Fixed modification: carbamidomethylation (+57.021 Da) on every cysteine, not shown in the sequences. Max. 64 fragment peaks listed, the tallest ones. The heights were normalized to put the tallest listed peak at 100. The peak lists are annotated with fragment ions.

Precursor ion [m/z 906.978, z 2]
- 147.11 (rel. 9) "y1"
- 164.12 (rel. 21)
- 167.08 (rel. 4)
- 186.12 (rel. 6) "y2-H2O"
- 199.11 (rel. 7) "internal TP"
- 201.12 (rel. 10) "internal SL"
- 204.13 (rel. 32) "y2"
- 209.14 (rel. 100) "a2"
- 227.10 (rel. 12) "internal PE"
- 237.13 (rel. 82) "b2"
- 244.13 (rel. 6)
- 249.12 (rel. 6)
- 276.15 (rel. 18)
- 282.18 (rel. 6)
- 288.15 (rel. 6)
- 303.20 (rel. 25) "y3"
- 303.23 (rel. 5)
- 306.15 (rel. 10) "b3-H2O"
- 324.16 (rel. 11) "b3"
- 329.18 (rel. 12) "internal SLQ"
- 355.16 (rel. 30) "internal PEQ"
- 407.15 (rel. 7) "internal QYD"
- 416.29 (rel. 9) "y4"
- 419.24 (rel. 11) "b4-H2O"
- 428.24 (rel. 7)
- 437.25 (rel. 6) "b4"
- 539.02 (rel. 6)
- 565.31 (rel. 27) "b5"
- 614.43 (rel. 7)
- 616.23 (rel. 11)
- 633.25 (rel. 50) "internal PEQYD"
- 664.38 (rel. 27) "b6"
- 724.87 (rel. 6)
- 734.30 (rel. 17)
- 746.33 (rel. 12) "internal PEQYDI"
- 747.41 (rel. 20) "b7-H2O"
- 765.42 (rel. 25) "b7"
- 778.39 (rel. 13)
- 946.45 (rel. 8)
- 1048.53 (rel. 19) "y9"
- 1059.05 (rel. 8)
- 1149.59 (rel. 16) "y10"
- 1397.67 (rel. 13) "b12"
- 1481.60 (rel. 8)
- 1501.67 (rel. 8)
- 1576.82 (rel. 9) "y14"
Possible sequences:
* HVSLQVTPEQYDIVGK	near certain
Modified residues: none; Molecular formula: C81H129N21O26; Theoretical neutral mass: 1811.9418 Da; Bond coverage: 10 of 15; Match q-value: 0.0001; Protein's organism: Madurella mycetomatis; Measured neutral mass: 1811.941 Da; Residues the ladder does not order: H1-V2, P8-D12

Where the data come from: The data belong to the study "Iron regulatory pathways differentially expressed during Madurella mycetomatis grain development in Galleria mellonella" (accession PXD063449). Sample origin: Madurella mycetomatis. The sample: strain: MM55; material: mycelia; treatment: iron limitation; time: 7 days; medium: iron-deplete yeast nitrogen base with glucose and glutamine, pH 6.5; extract: SDS lysate, FASP tryptic digest. Digestion of the proteins employed trypsin. Fragmentation by HCD; spectra measured on Q Exactive.